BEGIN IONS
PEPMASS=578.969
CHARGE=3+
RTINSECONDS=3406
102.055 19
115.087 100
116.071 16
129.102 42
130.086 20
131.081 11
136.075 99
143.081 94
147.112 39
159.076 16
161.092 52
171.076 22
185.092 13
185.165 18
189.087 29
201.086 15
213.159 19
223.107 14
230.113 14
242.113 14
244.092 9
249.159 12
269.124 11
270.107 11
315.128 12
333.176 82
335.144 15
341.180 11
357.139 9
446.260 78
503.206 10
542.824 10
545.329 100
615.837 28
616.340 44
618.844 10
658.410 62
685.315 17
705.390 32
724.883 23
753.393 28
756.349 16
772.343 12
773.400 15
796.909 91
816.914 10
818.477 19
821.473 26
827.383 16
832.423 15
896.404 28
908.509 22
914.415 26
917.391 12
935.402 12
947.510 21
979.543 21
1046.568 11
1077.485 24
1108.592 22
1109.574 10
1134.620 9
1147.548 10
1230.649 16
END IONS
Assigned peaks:
147.112  y1+ +K
333.176  y3+ +GE
446.260  y4+ +I
545.329  y5+ +V
658.410  y6+ +I
821.473  y7+ +Y
908.509  y8+ +S
979.543  y9+ +A
1108.592  y10+ +E
618.844  y11++ +K
724.883  y13++ +PD
753.393  y14++ +G
796.909  y15++ +S
832.423  y16++ +A
143.081  b2+ +AA
230.113  b3+ +S
756.349  b8+
827.383  b9+ +A
914.415  b10+ +S
1077.485  b11+ +Y
129.102  y1-H2O+
130.086  y1-NH3+
269.124  b4-H2O+
896.404  b10-H2O+
115.087  a2+
131.081  internal AS-CO
159.076  internal AS
185.165  internal IV-CO
201.086  internal EA
213.159  internal IV
242.113  internal SGP
270.107  internal GPD
341.180  internal PDK
357.139  internal SGPD
102.055  imm(E)
136.075  imm(Y)
Candidates:
#1 AASGPDKEASYIVIGEK: 99%
Calculated mass: 1733.8836 Da
Intensity explained: 72%
Backbone bonds with an ion: 14 of 16
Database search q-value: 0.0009
Stretches of unproven order: P5-D6, G15-E16

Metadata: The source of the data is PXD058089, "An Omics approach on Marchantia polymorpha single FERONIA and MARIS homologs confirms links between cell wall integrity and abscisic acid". The analysed material came from Marchantia polymorpha. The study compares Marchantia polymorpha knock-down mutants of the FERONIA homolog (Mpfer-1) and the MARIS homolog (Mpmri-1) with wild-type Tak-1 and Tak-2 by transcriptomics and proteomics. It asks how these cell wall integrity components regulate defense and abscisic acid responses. Sample conditions: run type: fraction series; material: thallus with rhizoids; pooled conditions: Tak-1, Tak-2, Mpfer-1, Mpmri-1; extract: strong cation exchange fractionation; fraction: SCX fraction 6. Proteolysis was carried out with trypsin. How were the spectra acquired? On Q Exactive Plus, using HCD.